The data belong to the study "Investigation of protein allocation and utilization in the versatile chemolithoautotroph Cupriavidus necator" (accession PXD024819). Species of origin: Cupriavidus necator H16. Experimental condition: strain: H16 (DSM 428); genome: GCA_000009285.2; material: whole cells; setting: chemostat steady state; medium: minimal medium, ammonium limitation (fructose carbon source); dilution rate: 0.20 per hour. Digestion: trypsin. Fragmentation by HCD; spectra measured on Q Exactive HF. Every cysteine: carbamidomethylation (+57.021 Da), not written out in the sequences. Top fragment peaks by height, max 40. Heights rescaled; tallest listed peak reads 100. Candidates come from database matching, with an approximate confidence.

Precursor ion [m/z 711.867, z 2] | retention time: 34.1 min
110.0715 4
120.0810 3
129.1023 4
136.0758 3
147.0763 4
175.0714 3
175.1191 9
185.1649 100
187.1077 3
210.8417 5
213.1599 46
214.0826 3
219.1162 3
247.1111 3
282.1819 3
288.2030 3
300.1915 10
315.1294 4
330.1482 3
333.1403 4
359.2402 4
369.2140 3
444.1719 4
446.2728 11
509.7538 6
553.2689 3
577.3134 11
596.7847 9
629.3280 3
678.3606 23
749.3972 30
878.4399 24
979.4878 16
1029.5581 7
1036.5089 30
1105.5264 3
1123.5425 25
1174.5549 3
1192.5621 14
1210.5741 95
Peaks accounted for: 175.1191 y1 +R | 288.2030 y2 +L | 359.2402 y3 +A | 446.2728 y4 +S | 577.3134 y5 +M | 678.3606 y6 +T | 749.3972 y7 +A | 878.4399 y8 +E | 979.4878 y9 +T | 1036.5089 y10 +G | 1123.5425 y11 +S | 1210.5741 y12 +S | 213.1599 b2 +LV | 300.1915 b3 +S | 509.7538 y10-H2O^2 | 1105.5264 y11-H2O | 553.2689 y11-H2O^2 | 1192.5621 y12-H2O | 596.7847 y12-H2O^2 | 282.1819 b3-H2O | 369.2140 b4-H2O | 185.1649 a2 | 147.0763 internal SS-CO | 175.0714 internal SS | 187.1077 internal VS | 333.1403 internal SSGT
Likeliest peptide: LVSSGTEATMSALR
How sure: very strong
Modifications: none | Chemical formula: C58H103N17O22S | Matched intensity: 90% | Organism: Cupriavidus necator | Observed mass: 1421.719 Da | Order not shown by the fragments: L1-V2